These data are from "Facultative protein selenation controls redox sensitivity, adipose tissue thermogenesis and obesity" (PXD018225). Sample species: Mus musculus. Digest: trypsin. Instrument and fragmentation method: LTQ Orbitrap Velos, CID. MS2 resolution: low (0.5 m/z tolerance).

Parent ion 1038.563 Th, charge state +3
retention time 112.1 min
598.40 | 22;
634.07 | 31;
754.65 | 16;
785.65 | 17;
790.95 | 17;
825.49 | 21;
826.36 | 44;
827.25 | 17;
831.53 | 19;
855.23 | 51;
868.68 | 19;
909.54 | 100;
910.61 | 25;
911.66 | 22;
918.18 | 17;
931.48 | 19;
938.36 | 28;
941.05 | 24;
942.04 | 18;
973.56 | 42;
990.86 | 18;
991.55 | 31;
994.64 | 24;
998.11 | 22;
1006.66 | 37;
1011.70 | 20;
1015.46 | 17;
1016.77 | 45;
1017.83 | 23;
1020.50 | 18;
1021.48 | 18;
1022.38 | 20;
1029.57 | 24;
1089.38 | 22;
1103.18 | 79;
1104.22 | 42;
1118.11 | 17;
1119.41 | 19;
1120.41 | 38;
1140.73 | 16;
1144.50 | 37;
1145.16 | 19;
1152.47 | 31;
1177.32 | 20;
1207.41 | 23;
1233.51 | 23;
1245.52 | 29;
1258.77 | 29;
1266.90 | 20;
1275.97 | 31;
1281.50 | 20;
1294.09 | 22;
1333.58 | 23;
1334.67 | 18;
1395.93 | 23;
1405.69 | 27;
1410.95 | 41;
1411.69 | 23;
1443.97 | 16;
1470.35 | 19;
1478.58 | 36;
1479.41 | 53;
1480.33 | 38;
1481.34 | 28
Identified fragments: y6 909.54; y7 +K(tmt) 1266.90; y7^2 634.07; y8 +E 1395.93; y11^2 +EAI 855.23; y13^2 +GD 941.05; y16^2 +FFI 1144.50; y18^2 +LD 1258.77; b4 598.40; b6 +LD 826.36; b7 +F 973.56; b8 +F 1120.41; b9 +I 1233.51; b11 +GD 1405.69; b16^2 1103.18; b6 iso1 827.25; y6 iso1 910.61
Sequence: (tmt)-GVD(-h2o)DLDFFIGDEAIEK(tmt)PTYATK(tmt), uncertain; alternatively (tmt)-GVDD(-h2o)LDFFIGDEAIEK(tmt)PTYATK(tmt), uncertain
These differ only in where the modification sits.
From protein: Actin-related protein 3 (Actr3, Q99JY9); Observed mass: 3112.667 Da